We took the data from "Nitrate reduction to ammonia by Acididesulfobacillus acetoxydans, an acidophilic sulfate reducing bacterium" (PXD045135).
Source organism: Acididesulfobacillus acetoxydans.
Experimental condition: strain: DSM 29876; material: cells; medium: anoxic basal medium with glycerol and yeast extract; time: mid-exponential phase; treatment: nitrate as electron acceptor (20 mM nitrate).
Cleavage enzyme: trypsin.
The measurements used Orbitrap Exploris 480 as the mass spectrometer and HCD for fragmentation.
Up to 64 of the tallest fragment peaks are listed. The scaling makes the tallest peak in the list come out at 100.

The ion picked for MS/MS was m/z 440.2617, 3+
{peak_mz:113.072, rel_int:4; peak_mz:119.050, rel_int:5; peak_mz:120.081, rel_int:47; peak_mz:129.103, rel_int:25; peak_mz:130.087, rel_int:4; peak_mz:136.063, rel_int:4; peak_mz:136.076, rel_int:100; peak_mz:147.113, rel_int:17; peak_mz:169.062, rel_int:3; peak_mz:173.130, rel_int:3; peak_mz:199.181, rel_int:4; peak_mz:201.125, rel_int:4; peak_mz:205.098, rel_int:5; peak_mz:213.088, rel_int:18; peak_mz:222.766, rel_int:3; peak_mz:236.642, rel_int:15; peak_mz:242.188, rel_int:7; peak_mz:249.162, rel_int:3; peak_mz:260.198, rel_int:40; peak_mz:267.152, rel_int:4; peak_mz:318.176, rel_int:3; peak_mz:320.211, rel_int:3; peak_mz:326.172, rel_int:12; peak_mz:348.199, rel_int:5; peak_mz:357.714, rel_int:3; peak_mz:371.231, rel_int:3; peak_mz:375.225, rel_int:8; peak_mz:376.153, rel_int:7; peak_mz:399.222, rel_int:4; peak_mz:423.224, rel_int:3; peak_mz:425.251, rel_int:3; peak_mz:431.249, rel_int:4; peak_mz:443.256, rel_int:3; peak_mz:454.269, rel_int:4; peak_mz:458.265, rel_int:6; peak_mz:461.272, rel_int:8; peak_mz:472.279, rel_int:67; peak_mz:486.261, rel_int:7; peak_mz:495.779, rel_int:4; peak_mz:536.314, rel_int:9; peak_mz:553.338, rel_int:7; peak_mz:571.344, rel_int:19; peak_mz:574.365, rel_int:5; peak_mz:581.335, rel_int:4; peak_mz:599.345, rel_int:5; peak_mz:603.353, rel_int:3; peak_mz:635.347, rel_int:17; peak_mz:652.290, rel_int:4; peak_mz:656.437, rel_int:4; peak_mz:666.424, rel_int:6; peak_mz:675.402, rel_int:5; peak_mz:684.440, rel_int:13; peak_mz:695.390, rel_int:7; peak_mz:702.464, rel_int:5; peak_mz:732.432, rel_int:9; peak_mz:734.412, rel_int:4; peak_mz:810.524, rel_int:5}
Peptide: IKELSLYPDLK
How sure: near certain, 99%
Mods: none
Chemical formula: C62H103N13O18
Calculated mass: 1317.7544 Da
Bonds covered: 9 of 10
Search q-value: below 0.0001
From protein: CoB--CoM heterodisulfide reductase 1 iron-sulfur subunit A (DEACI_0457, A0A8S0W1S7)
Protein positions: 200-210
Taxon: Acididesulfobacillus acetoxydans
Precursor neutral mass: 1317.763 Da
Annotation: y(1) (147.113), y(2) (260.198), y(3) (375.225), y(4) (472.279), y(4) 2+ (236.642), y(5) (635.347), y(5) 2+ (318.176), y(10) 2+ (603.353), b(2) (242.188), b(3) (371.231), b(5) (571.344), b(6) (684.440), y(1)-H2O (129.103), y(1)-NH3 (130.087), y(4)-H2O (454.269), b(5)-H2O (553.338), b(6)-H2O (666.424), a(6) (656.437), int(LS-CO) (173.130), int(LS) (201.125), int(PD) (213.088), int(PDL) (326.172), int(YPD) (376.153), int(KELS) (458.265), immonium Y (136.076)